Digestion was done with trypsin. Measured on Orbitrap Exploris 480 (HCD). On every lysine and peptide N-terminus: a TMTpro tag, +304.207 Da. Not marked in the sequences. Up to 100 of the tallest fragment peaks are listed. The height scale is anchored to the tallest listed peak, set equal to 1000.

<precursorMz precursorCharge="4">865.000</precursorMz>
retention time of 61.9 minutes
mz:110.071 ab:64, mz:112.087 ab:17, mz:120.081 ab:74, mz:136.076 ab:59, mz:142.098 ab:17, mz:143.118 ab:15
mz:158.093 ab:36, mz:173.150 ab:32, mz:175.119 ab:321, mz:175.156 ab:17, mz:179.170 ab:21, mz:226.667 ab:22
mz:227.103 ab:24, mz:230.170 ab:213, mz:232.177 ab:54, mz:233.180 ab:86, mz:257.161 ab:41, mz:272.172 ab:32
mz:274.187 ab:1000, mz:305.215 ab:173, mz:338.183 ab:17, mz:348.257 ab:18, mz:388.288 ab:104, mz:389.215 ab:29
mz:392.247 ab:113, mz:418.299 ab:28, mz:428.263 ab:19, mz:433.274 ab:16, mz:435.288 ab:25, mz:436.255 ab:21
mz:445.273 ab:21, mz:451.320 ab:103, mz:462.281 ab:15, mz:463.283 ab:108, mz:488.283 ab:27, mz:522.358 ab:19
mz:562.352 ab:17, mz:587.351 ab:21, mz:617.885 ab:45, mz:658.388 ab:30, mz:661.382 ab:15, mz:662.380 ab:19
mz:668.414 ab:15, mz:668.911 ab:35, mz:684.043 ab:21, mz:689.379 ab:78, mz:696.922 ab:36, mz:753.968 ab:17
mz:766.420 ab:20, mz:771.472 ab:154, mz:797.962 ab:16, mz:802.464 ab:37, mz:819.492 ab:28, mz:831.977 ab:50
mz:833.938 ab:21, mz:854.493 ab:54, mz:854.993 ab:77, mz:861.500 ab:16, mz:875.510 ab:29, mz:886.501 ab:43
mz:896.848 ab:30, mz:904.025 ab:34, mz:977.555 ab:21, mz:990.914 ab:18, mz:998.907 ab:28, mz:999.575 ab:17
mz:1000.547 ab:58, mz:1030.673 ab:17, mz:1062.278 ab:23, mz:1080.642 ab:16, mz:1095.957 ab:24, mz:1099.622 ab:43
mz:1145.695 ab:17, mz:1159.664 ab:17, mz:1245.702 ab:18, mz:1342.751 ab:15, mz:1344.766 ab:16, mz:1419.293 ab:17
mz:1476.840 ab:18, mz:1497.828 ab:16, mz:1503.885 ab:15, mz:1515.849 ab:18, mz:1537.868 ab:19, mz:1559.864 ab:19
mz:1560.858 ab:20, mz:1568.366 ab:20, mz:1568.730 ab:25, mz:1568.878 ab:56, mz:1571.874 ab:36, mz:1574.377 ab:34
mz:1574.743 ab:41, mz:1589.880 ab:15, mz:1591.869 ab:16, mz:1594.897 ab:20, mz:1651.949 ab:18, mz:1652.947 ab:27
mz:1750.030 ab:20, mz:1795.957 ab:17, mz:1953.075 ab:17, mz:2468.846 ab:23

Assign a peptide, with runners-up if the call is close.
  SAPELKTGISDVFAKNDLAVVDVR 99%

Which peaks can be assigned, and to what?
274.187 -> y2, 175.119 -> y1, 305.215 -> whole tag, 771.472 -> y7, 392.247 -> b1, 463.283 -> b2, 689.379 -> b4, 854.993 -> b11 2+ M+1, 120.081 -> imm. F, 1000.547 -> y9, 854.493 -> b11 2+, 617.885 -> b6 2+, 886.501 -> y8, 257.161 -> y2-NH3, 802.464 -> b5, 696.922 -> b8 2+, 158.093 -> y1-NH3, 904.025 -> b12 2+, 658.388 -> y6, 875.510 -> y13 2+, 389.215 -> y3, 998.907 -> y22 3+, 488.283 -> y4, 435.288 -> a2, 227.103 -> int. PE, 977.555 -> b13 2+, 445.273 -> b2-H2O, 587.351 -> y5, 1750.030 -> y13, 662.380 -> int. KND, 1476.840 -> b20-NH3 2+, 112.087 -> imm. R-NH3, 1503.885 -> y11, 661.382 -> a4, 668.414 -> b7 2+

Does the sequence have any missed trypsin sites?
2, located after K6 and K15.